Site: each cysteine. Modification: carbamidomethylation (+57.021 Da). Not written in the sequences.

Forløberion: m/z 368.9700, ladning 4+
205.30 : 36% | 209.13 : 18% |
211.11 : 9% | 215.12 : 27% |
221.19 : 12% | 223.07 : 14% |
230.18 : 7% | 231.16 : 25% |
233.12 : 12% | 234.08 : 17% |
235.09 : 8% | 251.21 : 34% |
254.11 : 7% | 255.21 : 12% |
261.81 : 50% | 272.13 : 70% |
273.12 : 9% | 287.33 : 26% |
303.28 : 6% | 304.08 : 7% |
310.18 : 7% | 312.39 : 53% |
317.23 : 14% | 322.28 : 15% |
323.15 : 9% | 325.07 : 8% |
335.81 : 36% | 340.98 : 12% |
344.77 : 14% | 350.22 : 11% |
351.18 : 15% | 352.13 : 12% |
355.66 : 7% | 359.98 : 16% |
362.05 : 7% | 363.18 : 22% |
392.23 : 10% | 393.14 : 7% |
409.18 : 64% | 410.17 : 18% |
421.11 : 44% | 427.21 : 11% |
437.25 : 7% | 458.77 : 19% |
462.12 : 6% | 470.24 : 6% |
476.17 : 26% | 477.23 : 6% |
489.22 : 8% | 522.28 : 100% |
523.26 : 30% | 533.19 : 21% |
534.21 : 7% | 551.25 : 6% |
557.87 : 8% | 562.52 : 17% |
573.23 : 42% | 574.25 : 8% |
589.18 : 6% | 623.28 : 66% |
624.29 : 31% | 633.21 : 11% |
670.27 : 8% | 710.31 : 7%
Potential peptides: {"VIHALTKHPLTDK": "firm, 99%"}
Mods: none; Elemental formula: C67H113N19O18; Precursor error: -0.1 ppm; Share of listed intensity explained: 24%; Bonds covered: 9 of 12; Species: Bacillus subtilis; Observed mass: 1471.851 Da
Ions assigned: b4++ = 211.11, y2+ = 261.81, y5++ = 287.33, b3+ = 350.22, y6++ = 355.66, y3+ = 363.18, b4+ or y11+++ = 421.11, y12+++ = 458.77, y8++ = 470.24, y4+ = 476.17, y4+ isotope = 477.23, y10++ = 562.52, y5+ = 573.23, y5+ isotope = 574.25, y6+ = 710.31

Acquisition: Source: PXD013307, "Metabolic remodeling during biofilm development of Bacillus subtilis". The sample was sourced from Bacillus subtilis subsp. subtilis NCIB 3610 = ATCC 6051 = DSM 10. Sample details: strain: NCIB 3610; material: pellicle biofilm cells; time: 32 h. Digested with trypsin. Tandem mass spectra were obtained by HCD. MS2 resolution: low (0.5 m/z tolerance).